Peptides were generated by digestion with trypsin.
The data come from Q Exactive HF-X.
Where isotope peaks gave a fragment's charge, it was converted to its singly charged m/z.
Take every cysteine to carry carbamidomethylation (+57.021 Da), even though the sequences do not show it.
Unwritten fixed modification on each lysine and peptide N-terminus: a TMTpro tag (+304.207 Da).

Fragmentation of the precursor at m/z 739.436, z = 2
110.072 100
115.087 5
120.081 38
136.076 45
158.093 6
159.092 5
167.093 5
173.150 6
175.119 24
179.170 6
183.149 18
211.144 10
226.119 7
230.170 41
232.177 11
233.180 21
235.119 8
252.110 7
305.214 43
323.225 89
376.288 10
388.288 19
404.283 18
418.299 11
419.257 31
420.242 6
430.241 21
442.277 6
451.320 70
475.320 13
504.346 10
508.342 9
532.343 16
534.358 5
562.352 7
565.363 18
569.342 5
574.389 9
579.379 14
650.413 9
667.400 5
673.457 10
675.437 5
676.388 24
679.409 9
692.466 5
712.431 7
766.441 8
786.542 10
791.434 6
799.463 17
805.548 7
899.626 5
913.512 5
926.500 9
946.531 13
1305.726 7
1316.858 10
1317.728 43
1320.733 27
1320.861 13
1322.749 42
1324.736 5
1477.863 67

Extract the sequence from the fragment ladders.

Neutral mass 1476.857 Da (precursor m/z 739.436, 2+).

y ladder from the C-terminus, baseline water + proton = 19.018:
y1 451.320: +432.302 = K(+304.21)
y2 508.342: +57.022 = G
y3 565.363: +57.021 = G
y4 712.431: +147.068 = F
y5 799.463: +87.032 = S
y6 946.531: +147.068 = F
Gap from the last y ion to MH+: 531.33 = maybe A + R, or L/I + N, or Q + V, after taking off the terminal +304.21; order not shown

b ladder from the N-terminus, baseline proton = 1.007:
b1 419.257: +418.250 = N with the terminal +304.21
b2 532.343: +113.086 = L/I
b3 679.409: +147.066 = F
b4 766.441: +87.032 = S
b5 913.512: +147.071 = F
From the last b ion up to MH+ less water: 546.34 = maybe K(+304.21) + N; order not shown

The spectrum matches NIFSFGGK, whose calculated mass is 1476.859 Da. Note that the steps do not separate L from I.

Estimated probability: 99%
Assignments: immonium F = 120.081, whole tag = 305.214, b1 = 419.257, y1 = 451.320, a2 = 504.346, y2 = 508.342, b2 = 532.343, y3 = 565.363, b3 = 679.409, y4 = 712.431, b4 = 766.441, y5 = 799.463, b5 = 913.512, y6 = 946.531, p = 1477.863